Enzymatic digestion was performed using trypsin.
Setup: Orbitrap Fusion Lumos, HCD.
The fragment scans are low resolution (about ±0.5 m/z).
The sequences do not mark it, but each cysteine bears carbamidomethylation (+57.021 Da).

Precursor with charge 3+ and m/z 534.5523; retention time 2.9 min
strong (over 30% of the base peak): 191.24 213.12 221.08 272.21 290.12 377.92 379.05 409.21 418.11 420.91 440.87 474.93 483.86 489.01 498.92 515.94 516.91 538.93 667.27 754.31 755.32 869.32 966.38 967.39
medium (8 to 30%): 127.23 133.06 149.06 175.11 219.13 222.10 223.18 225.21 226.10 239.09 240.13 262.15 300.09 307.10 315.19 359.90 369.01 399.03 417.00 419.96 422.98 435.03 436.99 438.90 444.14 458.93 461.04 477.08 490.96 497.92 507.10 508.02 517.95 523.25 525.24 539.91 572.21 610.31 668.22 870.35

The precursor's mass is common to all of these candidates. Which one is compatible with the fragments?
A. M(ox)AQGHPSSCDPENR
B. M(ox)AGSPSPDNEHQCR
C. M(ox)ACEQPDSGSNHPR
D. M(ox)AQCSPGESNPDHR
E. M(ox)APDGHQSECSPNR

Choice C, M(ox)ACEQPDSGSNHPR.

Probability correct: 99%
Fragment annotation:
175.11  y1
272.21  y2
409.21  y3
523.25  y4
262.15  y4^2
610.31  y5
667.27  y6
754.31  y7
377.92  y7^2
869.32  y8
435.03  y8^2
966.38  y9
483.86  y9^2
219.13  b2
508.02  b4
668.22  y6+i
755.32  y7+i
870.35  y8+i
967.39  y9+i